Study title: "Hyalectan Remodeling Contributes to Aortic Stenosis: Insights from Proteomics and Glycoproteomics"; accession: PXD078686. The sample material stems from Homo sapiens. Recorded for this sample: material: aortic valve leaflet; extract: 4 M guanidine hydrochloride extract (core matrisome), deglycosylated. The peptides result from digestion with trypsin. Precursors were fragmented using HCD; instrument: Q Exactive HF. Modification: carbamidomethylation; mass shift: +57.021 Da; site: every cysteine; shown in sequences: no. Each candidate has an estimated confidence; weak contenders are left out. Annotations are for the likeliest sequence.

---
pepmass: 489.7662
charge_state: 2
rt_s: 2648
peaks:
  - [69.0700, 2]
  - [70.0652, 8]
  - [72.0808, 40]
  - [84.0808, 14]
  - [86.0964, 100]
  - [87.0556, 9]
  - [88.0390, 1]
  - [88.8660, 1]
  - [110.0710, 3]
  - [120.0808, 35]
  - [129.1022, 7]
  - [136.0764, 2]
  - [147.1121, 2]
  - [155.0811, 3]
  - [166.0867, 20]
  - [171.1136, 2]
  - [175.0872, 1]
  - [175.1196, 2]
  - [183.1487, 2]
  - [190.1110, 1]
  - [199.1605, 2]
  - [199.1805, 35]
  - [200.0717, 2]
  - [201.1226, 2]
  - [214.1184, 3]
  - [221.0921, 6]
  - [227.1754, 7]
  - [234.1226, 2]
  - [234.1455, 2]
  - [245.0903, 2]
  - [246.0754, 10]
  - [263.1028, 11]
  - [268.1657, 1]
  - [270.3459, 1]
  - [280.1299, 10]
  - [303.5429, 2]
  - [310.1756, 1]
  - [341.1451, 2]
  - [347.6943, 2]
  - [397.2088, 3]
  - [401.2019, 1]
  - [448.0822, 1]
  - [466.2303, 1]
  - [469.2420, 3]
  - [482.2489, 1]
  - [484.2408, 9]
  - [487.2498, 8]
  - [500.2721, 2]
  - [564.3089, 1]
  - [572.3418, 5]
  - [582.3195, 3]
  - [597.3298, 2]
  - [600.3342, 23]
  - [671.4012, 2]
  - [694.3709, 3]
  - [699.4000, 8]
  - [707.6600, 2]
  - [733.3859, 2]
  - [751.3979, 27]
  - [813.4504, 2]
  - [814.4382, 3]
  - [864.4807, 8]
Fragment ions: 72.08 [V immonium], 84.08 [K-NH3 immonium], 86.10 [L/I immonium], 87.06 [N immonium], 120.08 [F immonium], 166.09 [y1], 214.12 [internal VN], 263.10 [y2-NH3], 280.13 [y2], 401.20 [internal GTEL], 469.24 [b5-H2O], 487.25 [b5], 572.34 [a6], 582.32 [b6-H2O], 600.33 [b6], 699.40 [b7], 813.45 [b8]
Interpretation: KAGTELVNF
Probability: 95%
Formula: C44H71N11O14
Precursor error: -0.4 ppm
Bonds covered: 4 of 8
Neutral mass: 977.518 Da
Termini: one end was not made by the enzyme
Order not fixed by the main ion series: K1-E5